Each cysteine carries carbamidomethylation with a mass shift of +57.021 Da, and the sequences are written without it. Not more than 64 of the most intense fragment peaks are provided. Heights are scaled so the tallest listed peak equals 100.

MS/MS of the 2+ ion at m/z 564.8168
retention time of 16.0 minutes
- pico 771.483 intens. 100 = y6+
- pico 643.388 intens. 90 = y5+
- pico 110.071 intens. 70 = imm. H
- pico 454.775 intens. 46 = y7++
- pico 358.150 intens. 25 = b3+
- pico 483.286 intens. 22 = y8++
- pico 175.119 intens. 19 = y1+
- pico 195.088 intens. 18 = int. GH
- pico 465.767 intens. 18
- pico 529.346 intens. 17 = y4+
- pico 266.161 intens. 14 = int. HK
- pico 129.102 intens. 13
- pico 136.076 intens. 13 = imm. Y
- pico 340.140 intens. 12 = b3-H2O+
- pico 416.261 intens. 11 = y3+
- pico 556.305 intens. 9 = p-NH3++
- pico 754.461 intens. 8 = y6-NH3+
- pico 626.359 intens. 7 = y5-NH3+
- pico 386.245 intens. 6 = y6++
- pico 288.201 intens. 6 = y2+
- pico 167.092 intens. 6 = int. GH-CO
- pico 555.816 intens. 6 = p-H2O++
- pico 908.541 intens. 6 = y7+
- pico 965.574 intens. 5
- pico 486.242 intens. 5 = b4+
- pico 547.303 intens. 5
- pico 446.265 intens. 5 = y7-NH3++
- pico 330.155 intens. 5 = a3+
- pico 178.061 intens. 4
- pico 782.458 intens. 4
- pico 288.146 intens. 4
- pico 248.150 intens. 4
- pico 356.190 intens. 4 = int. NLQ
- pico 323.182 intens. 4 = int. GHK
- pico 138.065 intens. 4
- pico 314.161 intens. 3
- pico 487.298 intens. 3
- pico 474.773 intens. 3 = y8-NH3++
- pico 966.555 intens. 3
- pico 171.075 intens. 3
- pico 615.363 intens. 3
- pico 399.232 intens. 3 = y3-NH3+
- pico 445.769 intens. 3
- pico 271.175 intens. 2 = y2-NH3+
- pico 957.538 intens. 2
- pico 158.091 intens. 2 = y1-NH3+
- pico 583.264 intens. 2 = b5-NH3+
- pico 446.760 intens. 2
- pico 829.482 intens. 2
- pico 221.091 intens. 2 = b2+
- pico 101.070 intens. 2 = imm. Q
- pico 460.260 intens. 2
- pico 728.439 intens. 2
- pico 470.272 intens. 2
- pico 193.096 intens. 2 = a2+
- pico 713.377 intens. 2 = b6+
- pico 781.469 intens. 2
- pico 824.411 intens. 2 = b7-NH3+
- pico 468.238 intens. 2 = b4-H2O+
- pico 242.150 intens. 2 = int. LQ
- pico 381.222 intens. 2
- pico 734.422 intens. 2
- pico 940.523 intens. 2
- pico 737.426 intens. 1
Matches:
* YGHKNLQLR (0.99)
Error: -0.8 ppm; Intensity explained: 85%; Bonds covered: 8 of 8

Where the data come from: Recorded for this sample: run type: standard. Fragmentation mode: HCD. Material: synthetic peptides.